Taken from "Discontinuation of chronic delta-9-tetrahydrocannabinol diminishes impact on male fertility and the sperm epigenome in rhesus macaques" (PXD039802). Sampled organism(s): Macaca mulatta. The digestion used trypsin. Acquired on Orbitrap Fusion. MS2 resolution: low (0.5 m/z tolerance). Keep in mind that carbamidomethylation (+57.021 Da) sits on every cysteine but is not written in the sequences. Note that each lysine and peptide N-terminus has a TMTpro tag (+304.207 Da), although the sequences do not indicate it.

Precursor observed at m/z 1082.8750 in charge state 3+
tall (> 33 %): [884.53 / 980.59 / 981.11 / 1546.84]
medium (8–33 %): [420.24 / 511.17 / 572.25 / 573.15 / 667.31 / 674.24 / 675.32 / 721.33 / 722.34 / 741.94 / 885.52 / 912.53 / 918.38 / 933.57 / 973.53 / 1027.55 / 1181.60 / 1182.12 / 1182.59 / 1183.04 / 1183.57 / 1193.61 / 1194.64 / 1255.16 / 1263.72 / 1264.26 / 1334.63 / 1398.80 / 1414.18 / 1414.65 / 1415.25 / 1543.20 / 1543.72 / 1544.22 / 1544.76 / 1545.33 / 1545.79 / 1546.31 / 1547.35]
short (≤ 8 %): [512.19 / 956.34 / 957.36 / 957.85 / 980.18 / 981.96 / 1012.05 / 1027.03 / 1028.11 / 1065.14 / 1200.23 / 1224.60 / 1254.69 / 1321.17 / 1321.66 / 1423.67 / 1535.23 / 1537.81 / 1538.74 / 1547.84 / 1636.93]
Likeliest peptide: no confident match